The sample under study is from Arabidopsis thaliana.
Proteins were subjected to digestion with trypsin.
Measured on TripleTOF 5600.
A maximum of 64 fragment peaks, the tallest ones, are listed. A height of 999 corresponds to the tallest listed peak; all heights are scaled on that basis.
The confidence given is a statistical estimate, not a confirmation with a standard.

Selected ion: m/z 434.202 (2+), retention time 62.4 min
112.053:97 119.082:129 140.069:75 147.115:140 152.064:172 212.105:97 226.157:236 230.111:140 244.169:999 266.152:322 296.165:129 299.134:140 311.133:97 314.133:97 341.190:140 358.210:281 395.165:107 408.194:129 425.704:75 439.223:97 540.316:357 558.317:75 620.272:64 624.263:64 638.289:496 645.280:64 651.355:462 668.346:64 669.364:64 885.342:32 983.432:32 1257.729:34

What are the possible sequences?
TQS(+79.97)LNPK (almost certain, 99%)

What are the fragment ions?
y1 147.115; b2-H2O 212.105; y2-H2O 226.157; b2 230.111; y2 244.169; b3-H3PO4 299.134; y5-NH3++ 311.133; y3 358.210; y5-H3PO4 540.316; y5-H2O 620.272; y5 638.289

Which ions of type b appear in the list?
b2.

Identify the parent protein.
Vacuolar protein sorting-associated protein 9A (VPS9A, Q9LT31), residues 290 to 296.